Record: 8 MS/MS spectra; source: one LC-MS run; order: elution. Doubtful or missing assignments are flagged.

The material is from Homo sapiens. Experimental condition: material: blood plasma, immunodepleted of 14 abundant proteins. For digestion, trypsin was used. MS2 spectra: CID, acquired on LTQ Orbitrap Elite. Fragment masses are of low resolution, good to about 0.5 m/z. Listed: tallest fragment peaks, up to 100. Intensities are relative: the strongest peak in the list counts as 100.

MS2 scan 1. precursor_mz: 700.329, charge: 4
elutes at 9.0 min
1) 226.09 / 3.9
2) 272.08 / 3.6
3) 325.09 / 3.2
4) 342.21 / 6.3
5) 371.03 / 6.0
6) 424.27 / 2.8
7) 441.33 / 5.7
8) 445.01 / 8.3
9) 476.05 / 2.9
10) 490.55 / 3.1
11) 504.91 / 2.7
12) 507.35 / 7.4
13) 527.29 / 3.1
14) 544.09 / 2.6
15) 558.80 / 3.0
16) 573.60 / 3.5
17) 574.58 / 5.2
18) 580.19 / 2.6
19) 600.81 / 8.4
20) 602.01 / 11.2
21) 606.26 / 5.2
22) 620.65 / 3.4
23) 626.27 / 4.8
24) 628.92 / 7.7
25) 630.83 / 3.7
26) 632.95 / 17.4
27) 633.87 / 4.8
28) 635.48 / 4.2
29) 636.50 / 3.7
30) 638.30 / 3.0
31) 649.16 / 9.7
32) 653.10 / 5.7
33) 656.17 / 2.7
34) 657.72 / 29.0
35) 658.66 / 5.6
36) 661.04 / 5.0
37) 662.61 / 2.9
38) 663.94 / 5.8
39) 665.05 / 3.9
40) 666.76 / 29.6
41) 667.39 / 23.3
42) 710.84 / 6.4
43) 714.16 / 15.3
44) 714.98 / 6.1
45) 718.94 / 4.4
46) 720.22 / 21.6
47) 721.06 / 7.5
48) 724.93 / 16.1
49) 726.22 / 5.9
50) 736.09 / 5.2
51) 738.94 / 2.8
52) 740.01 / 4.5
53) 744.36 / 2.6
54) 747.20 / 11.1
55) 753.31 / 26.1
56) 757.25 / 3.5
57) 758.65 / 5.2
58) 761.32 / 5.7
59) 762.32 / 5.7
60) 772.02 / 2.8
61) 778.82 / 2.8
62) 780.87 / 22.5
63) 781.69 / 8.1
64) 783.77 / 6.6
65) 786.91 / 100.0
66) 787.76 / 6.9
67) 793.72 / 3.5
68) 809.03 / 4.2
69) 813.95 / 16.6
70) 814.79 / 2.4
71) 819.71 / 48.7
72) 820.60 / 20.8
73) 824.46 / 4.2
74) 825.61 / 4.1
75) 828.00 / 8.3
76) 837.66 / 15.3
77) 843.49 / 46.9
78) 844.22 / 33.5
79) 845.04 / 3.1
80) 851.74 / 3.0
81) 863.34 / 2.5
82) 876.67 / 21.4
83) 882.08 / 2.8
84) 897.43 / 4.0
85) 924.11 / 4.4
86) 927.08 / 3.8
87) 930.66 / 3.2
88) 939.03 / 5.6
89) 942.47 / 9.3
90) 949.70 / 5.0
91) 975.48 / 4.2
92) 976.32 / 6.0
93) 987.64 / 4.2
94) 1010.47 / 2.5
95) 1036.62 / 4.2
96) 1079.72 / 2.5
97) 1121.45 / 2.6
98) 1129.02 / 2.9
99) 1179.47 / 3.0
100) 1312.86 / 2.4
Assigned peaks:
  786.91 y20³⁺
  819.71 y21³⁺
  843.49 y22³⁺
  753.31 y19³⁺
  720.22 y18³⁺
  876.67 y23³⁺
  724.93 b14²⁺
  714.16 y18-H2O³⁺
  837.66 b23³⁺ or y22-H2O³⁺
  342.21 b4
  761.32 y6
  441.33 b5
  939.03 y15²⁺
  527.29 y4
  1129.02 y19²⁺
Candidate: GNVAVTVSGHTC[Carbamidomethyl]QHW[Oxidation]SAQTPHTHNR
Confidence in the match: more likely than not
Not ruled out: GNVAVTVSGHTC[Carbamidomethyl]QH[Oxidation]WSAQTPHTHNR, less likely
The fragments leave the site open.

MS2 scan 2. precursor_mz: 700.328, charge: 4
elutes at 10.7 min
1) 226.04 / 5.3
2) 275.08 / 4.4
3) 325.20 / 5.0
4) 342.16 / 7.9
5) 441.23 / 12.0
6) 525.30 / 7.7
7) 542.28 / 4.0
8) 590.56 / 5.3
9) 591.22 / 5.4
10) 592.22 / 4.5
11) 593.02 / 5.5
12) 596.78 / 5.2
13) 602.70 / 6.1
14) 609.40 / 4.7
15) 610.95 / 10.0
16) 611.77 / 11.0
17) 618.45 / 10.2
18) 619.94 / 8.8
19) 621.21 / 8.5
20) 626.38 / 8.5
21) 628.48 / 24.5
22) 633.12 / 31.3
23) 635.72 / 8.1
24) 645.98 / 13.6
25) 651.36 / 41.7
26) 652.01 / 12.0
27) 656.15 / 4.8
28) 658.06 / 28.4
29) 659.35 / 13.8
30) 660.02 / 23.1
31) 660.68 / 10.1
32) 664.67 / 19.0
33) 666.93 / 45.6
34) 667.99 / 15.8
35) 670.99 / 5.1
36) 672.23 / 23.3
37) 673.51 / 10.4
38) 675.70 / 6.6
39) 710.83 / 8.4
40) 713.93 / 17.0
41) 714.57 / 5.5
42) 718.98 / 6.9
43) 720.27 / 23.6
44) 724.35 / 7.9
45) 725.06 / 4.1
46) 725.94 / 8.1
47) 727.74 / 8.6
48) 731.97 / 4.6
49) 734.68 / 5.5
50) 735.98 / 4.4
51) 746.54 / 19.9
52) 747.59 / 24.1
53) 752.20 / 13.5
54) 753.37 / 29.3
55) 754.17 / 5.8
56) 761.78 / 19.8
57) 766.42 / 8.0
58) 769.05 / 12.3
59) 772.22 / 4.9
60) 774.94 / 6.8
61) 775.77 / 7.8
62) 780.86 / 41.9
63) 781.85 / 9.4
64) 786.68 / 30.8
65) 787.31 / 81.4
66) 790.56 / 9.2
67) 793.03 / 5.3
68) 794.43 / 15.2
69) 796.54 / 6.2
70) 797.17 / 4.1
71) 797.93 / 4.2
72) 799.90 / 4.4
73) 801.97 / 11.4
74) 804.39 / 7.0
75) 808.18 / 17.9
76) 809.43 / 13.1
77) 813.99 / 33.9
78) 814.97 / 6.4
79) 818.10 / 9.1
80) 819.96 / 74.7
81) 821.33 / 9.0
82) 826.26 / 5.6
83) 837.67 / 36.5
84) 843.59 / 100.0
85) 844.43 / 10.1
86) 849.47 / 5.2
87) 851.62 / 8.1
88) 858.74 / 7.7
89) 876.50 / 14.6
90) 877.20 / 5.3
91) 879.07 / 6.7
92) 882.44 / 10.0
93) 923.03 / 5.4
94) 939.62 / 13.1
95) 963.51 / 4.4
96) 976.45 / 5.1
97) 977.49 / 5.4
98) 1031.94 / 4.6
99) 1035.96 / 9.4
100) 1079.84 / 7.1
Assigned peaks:
  843.59 y22³⁺
  819.96 y21³⁺
  837.67 b23³⁺
  786.68 y20³⁺
  720.27 y18³⁺
  672.23 y16³⁺
  441.23 b5
  1035.96 y17²⁺
  342.16 b4
  525.30 b6-NH3
  325.20 b4-NH3
  725.06 b14²⁺
  542.28 b6
Candidate: GNVAVTVSGHTC[Carbamidomethyl]QHW[Oxidation]SAQTPHTHNR
Confidence in the match: about even
Not ruled out: GNVAVTVSGHTC[Carbamidomethyl]QH[Oxidation]WSAQTPHTHNR, less likely
The fragments leave the site open.

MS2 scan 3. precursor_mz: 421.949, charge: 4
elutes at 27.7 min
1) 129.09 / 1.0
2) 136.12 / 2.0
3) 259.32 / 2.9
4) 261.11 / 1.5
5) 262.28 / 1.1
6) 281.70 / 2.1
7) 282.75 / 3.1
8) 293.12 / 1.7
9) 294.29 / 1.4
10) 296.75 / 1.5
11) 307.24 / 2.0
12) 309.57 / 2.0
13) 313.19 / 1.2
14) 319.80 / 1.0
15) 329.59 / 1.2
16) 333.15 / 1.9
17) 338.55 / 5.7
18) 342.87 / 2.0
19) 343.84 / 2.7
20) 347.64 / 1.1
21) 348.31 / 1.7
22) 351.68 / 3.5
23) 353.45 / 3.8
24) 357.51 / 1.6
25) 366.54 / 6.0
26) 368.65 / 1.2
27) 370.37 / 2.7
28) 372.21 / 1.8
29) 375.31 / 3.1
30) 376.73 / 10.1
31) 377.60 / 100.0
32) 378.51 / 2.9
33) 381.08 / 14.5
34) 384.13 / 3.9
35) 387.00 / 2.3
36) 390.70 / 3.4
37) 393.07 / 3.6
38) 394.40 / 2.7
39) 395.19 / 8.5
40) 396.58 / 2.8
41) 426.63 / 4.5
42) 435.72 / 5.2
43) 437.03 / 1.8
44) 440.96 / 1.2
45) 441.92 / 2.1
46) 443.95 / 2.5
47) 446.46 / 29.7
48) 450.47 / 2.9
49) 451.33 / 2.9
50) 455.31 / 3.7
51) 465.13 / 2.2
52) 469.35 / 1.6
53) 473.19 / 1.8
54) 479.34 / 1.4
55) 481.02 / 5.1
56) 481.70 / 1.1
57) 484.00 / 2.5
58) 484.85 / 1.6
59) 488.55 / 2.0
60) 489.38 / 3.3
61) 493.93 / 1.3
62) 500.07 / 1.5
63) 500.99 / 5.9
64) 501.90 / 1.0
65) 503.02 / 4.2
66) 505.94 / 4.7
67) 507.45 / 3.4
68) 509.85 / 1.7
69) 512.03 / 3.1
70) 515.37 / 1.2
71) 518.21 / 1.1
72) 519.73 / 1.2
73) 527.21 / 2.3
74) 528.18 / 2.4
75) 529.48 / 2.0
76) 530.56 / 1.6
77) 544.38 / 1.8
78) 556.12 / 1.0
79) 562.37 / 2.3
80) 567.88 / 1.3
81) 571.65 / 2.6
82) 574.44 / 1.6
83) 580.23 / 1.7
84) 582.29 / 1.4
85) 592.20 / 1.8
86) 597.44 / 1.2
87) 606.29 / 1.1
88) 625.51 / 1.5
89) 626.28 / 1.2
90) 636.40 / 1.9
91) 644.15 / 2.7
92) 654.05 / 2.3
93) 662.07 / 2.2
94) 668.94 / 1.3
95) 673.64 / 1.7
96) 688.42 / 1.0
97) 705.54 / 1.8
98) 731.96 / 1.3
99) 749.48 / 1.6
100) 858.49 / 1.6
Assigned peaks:
  376.73 y3
  395.19 b7²⁺
Candidate: KPM[Oxidation]SRGDRFSEDSR isolated at M+1
Confidence in the match: less likely

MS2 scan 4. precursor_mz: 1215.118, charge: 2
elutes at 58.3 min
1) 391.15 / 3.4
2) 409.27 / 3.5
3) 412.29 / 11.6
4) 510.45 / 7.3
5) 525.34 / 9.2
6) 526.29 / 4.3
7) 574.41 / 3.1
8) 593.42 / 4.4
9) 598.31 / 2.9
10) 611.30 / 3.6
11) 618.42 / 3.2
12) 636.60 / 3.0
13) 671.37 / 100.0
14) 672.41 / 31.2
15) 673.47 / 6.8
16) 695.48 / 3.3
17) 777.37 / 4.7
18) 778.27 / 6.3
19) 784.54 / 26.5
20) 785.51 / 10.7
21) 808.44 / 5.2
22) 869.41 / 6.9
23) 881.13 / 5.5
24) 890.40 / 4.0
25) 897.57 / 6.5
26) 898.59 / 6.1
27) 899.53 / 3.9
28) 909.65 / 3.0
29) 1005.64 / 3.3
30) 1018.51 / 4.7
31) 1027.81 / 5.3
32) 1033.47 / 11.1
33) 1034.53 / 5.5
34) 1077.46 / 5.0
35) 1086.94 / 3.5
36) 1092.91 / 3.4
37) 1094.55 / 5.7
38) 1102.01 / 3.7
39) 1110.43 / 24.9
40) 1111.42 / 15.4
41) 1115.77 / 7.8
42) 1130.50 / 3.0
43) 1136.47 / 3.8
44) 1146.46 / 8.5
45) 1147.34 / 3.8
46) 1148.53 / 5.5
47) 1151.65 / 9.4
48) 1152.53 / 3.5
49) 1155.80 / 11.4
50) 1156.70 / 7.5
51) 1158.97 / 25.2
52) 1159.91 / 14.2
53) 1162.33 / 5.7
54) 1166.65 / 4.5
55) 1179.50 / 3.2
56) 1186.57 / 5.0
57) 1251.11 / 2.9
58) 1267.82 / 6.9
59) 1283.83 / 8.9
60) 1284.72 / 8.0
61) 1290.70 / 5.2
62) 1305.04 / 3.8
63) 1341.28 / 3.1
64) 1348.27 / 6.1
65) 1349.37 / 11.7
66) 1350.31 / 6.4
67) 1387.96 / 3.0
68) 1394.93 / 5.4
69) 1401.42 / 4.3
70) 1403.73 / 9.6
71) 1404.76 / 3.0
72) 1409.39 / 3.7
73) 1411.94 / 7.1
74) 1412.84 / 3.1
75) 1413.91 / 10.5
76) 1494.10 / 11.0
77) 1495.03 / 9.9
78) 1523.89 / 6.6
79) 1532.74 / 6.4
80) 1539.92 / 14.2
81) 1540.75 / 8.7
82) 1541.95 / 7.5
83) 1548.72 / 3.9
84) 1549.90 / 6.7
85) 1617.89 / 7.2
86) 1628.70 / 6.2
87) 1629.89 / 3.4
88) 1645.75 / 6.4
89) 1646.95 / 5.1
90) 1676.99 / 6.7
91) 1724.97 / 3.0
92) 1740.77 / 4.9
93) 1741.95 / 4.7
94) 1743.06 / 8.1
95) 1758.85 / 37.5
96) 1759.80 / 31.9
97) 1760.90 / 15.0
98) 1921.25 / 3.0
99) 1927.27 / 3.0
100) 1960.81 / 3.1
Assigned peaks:
  671.37 y6
  1758.85 b15
  1759.80 b15 iso1
  672.41 y6 iso1
  784.54 y7
  1158.97 y20²⁺
  1110.43 y19²⁺
  1539.92 y13
  1155.80 y10
  785.51 y7 iso1
  1403.73 b12
  1283.83 y11
  1540.75 y13 iso1
  1146.46 b10
  1284.72 y11 iso1
  1156.70 y10 iso1
  510.45 b5
  1617.89 a14
  1411.94 y12
  897.57 y8
  1645.75 b14
  1532.74 b13
  1018.51 b9
  593.42 b6-H2O
  890.40 b8
  1147.34 b10 iso1
  611.30 b6
  409.27 b4
  574.41 y5
  1412.84 y12 iso1
  1404.76 b12 iso1
Candidate: LPPTTTC[Trioxidation]QQQKEELLPAQDIK
Confidence in the match: highly likely
Molecular formula: C103H173N27O38S; Share of listed intensity explained: 52%

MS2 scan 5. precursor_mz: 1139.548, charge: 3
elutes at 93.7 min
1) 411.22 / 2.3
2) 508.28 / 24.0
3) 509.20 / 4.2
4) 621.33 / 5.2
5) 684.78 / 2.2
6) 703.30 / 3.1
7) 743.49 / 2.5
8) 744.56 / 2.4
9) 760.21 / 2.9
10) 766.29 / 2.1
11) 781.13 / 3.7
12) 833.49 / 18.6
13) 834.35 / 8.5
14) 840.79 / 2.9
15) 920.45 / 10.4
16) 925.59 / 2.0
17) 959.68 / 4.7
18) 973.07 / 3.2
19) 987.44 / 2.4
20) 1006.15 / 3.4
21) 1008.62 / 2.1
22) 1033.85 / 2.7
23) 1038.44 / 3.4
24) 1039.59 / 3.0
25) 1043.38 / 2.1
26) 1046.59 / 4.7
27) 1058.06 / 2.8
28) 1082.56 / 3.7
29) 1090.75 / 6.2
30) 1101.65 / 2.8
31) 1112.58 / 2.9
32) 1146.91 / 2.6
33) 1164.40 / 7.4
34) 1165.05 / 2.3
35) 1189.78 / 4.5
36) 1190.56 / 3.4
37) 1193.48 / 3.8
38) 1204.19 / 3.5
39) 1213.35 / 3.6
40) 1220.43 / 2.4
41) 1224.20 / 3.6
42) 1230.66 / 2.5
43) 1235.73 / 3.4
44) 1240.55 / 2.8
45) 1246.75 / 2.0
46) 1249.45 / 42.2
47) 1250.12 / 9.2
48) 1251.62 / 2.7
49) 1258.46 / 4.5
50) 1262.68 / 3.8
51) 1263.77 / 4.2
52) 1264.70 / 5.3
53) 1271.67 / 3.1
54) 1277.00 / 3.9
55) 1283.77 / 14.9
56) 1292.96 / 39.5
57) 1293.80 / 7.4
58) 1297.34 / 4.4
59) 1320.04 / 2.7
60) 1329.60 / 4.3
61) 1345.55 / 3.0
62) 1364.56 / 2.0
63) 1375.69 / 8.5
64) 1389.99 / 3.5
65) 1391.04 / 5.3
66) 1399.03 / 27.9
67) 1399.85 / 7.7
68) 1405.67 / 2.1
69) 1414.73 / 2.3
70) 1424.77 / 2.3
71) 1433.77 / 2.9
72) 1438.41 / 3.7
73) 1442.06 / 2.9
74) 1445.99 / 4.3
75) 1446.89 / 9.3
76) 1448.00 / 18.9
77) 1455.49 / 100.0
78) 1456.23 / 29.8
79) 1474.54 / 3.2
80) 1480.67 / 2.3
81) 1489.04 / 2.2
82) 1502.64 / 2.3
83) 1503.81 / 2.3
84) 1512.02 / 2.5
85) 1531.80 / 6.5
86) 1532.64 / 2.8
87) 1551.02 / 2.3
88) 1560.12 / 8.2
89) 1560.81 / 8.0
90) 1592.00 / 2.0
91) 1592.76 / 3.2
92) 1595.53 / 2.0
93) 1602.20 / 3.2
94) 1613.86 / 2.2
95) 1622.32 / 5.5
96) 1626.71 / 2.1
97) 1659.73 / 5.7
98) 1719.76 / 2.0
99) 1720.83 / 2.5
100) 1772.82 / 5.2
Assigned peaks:
  1455.49 b26²⁺
  1249.45 b22²⁺
  1292.96 b23²⁺
  1399.03 b25²⁺ or y25²⁺
  508.28 y4
  1448.00 y26²⁺
  833.49 y7
  1283.77 b23-H2O²⁺
  920.45 y8
  834.35 y7 iso1
  1560.12 b28²⁺
  621.33 y5
  1297.34 y23²⁺
  509.20 y4 iso1
  1038.44 b9
  1512.02 y27²⁺
  1720.83 b16 iso1
  411.22 y3
  1405.67 b13
  1246.75 y22²⁺
  1719.76 b16
  925.59 b8
Candidate: FSC[Carbamidomethyl]KPGFTIVGPNSVQC[Carbamidomethyl]YHFGLSPDLPIC[Trioxidation]K
Confidence in the match: more likely than not

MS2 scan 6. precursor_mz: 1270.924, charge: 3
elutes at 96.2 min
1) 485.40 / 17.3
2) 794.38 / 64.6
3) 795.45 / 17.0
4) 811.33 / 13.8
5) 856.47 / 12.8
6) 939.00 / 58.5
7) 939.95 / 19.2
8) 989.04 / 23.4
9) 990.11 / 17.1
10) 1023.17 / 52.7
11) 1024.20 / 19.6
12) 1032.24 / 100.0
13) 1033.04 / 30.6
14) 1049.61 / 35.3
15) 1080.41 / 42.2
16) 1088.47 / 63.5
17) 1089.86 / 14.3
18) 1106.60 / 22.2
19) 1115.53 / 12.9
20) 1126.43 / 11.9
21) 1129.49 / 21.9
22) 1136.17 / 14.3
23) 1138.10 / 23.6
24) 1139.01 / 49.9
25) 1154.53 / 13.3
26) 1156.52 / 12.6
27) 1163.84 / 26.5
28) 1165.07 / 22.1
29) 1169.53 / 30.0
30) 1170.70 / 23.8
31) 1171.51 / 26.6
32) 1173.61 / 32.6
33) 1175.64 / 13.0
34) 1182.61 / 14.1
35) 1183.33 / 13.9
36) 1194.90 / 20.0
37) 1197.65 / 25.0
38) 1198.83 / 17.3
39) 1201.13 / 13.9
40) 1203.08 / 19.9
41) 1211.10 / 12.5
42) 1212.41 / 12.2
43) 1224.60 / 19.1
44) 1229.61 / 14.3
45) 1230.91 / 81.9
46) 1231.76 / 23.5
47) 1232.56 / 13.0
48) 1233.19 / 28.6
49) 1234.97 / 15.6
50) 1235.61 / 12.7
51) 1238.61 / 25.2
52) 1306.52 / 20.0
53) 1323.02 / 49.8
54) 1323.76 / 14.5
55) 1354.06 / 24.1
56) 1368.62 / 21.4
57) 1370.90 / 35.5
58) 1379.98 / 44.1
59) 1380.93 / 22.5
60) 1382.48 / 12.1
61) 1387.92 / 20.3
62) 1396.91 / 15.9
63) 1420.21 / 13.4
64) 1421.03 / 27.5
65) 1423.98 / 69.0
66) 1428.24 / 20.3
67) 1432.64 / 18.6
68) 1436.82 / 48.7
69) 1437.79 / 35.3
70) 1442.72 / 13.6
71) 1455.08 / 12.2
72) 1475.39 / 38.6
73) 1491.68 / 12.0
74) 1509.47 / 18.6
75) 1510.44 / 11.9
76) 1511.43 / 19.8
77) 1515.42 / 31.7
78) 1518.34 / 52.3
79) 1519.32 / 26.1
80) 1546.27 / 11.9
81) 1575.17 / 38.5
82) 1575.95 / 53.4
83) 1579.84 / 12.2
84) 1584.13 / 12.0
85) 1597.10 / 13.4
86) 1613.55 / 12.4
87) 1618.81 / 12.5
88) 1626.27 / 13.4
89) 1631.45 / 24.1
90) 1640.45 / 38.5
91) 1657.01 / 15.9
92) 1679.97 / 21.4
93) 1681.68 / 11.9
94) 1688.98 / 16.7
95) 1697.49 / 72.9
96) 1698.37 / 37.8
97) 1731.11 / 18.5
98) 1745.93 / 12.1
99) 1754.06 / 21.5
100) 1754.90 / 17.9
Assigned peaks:
  1032.24 y19²⁺
  1230.91 y23²⁺
  1697.49 y31²⁺
  794.38 y6
  1088.47 y20²⁺
  939.00 y17²⁺
  1518.34 y28²⁺
  1323.02 y25²⁺
  1436.82 y27²⁺
  1379.98 y26²⁺
  1575.17 y29²⁺
  1173.61 y22²⁺
  1169.53 y32³⁺
  1138.10 y21²⁺
  1754.06 y32²⁺
  1368.62 y12
  485.40 y3
  795.45 y6 iso1
  1154.53 y10
  1235.61 y11-H2O
Candidate: GM[Oxidation]VLDENYNNLANAVISVSGINHDVTSGDHGDYFR isolated at M+1
Confidence in the match: more likely than not
Not ruled out: GM[Oxidation]VLDENYNNLAN[Deamidated]AVISVSGINHDVTSGDHGDYFR, less likely

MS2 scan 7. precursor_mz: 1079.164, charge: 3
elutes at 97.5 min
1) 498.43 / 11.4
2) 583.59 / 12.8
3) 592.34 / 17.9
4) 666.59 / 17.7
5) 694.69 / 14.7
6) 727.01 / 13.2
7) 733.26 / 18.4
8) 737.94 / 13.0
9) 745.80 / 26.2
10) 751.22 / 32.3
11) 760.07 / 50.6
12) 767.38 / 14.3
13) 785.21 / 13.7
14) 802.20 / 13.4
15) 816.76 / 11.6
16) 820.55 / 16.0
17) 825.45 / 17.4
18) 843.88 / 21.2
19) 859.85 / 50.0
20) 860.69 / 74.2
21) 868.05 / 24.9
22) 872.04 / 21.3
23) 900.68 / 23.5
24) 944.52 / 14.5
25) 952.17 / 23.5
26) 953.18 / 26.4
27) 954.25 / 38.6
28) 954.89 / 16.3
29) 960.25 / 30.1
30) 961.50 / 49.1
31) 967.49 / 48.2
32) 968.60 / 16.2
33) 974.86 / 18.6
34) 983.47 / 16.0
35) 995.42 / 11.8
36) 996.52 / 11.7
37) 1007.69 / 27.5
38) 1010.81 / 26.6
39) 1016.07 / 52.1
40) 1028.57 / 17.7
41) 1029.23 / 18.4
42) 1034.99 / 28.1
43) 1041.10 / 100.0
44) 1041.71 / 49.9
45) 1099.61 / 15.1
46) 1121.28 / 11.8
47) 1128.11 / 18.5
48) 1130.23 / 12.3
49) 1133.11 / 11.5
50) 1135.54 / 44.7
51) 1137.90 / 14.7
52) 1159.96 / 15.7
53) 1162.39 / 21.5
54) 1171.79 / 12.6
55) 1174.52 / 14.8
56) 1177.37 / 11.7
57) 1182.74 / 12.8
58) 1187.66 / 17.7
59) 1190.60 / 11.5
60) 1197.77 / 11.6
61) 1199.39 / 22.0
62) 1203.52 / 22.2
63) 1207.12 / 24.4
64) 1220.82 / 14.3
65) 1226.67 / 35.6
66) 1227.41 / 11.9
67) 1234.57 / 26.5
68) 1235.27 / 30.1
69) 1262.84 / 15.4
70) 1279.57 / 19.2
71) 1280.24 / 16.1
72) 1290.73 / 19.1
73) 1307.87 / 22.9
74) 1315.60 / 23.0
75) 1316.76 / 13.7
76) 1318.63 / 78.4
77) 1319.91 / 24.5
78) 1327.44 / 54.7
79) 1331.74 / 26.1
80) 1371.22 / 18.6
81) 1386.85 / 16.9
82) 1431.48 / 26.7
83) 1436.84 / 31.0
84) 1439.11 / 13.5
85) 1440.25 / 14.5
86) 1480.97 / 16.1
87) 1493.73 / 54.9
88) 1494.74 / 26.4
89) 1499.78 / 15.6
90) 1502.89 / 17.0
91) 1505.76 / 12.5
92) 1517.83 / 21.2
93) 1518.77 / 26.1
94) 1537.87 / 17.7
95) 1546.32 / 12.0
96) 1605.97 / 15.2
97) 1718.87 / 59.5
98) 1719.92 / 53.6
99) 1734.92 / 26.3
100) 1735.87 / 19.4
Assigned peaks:
  1041.10 y27³⁺
  1718.87 y16
  1493.73 y14
  1327.44 y23²⁺
  1719.92 y16 iso1
  859.85 y16²⁺
  967.49 y8
  1436.84 y13
  960.25 y25³⁺
  1234.57 y11-H2O
  953.18 y17²⁺
  1494.74 y14 iso1
  1331.74 b11
  900.68 b15²⁺
  1203.52 b10
  872.04 b14²⁺
  1517.83 b12
  1279.57 b23²⁺
  666.59 b11²⁺
  825.45 y6
  968.60 y8 iso1
  1480.97 b26²⁺
  1499.78 b12-H2O
  767.38 b6-H2O
  785.21 b6
  1439.11 y25²⁺
  1121.28 y20²⁺
  995.42 b8
  498.43 b8²⁺
Candidate: DGWHSW[Oxidation]PIAHQWPQGPSAVDAAFSWEEK
Confidence in the match: about even
Not ruled out: DGW[Oxidation]HSWPIAHQWPQGPSAVDAAFSWEEK, less likely
The fragments leave the site open.

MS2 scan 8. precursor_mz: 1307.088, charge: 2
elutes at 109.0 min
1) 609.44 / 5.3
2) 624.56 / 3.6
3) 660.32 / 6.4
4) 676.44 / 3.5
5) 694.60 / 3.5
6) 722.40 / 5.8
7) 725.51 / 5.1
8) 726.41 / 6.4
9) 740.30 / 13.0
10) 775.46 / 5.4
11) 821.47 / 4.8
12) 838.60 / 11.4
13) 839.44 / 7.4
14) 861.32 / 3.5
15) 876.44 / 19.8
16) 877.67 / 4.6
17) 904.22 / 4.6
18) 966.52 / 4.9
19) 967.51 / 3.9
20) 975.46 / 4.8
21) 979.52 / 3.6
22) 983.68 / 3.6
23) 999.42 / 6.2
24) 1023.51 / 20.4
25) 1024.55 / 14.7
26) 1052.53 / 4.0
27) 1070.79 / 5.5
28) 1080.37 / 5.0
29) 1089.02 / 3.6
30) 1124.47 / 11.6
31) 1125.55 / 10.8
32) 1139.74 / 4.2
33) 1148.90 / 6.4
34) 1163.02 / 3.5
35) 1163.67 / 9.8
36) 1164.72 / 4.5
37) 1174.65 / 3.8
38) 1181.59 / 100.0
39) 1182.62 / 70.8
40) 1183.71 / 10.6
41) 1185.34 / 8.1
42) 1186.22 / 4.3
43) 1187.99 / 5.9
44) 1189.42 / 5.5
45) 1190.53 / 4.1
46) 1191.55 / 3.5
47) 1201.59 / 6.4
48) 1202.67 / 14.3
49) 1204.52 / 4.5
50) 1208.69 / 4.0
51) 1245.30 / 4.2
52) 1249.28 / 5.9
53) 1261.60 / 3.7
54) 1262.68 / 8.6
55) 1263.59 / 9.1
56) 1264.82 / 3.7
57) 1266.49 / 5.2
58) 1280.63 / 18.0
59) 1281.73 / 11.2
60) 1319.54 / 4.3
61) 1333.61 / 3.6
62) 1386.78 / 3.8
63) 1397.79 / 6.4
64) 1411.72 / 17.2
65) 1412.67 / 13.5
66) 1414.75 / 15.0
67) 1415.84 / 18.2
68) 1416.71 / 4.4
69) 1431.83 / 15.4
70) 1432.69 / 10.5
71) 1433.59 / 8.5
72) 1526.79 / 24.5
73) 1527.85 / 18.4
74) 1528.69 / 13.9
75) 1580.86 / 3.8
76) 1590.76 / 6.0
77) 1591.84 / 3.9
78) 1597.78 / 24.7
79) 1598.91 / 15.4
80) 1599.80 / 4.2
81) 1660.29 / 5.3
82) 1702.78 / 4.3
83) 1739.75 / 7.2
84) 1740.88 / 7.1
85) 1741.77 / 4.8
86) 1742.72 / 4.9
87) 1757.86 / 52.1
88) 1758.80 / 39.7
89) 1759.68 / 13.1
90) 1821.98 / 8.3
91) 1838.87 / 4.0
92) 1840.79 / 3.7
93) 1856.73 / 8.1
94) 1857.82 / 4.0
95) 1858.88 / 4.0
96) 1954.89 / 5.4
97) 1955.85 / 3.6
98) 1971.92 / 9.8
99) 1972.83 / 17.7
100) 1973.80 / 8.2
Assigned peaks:
  1181.59 y11
  1182.62 y11 iso1
  1757.86 y16
  1758.80 y16 iso1
  1597.78 y15
  1526.79 y14
  1023.51 y9
  876.44 y8
  1527.85 y14 iso1
  1280.63 y12
  1411.72 y13
  1598.91 y15 iso1
  1414.75 b12-H2O
  1024.55 y9 iso1
  1202.67 b10
  1412.67 y13 iso1
  740.30 b6-NH3
  1124.47 y10
  838.60 b7-H2O
  1281.73 y12 iso1
  1432.69 b12
  1163.67 y11-H2O
  1971.92 y18
  1263.59 y12-NH3
  1262.68 y12-H2O
  1433.59 b12 iso1
  1856.73 y17
  1739.75 y16-H2O
  1740.88 y16-H2O iso1
  660.32 y6
  999.42 b8-NH3
  1590.76 b14
  775.46 y7
  1954.89 y18-NH3
  1164.72 y11-H2O iso1
  1857.82 y17 iso1
  1591.84 b14 iso1
  1174.65 a10
  1333.61 b11
  1955.85 y18-NH3 iso1
Candidate: LLNN[Deamidated]WDVC[Carbamidomethyl]ADMVGTFTDTEDPAK
Confidence in the match: about even
Not ruled out: LLN[Deamidated]NWDVC[Carbamidomethyl]ADMVGTFTDTEDPAK, about even
The fragments leave the site open.